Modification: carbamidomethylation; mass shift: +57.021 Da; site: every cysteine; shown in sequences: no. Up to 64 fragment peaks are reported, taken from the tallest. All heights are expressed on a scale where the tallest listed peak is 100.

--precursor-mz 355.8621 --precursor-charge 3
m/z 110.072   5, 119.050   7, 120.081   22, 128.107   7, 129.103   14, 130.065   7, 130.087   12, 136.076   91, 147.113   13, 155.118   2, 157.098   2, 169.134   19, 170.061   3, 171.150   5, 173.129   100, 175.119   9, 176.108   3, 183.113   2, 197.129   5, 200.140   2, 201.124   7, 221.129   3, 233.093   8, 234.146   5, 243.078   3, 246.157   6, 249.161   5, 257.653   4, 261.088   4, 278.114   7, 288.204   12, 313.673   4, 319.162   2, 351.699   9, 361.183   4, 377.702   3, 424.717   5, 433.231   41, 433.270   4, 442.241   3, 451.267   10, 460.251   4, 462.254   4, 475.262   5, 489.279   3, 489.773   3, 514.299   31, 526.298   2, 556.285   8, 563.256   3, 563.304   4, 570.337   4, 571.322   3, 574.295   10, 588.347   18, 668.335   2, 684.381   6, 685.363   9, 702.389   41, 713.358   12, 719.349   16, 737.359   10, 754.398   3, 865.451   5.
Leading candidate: SLYNLRGN(+0.98)K [0.99]
Elemental formula: C46H76N14O15
Calculated mass: 1064.5615 Da
Protein: Keratin, type II cytoskeletal 4 (KRT4, P19013)
Position in protein: 51-59
Precursor neutral mass: 1064.564 Da
Order not fixed by the main ion series: G7-N8
Peaks accounted for:
y1-H2O	129.10
y1-NH3	130.09
Y immonium	136.08
y1	147.11
a2	173.13
b2-H2O	183.11
b2	201.12
int(YN)	278.11
y3	319.16
y6(2+)	351.70
y7-NH3(2+)	424.72
y7(2+)	433.23
int(LRGN(+0.98))	442.24
y4	475.26
y8(2+)	489.77
y5-NH3	571.32
y5	588.35
y6-NH3	685.36
y6	702.39
y7	865.45

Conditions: The sample is from Homo sapiens. Recorded for this sample: material: stimulated saliva; extract: LysC and trypsin digest; method: nano-LC C18 reversed phase, Q Exactive HF, top12 DDA HCD. The proteins underwent trypsin digestion. Fragmented using HCD.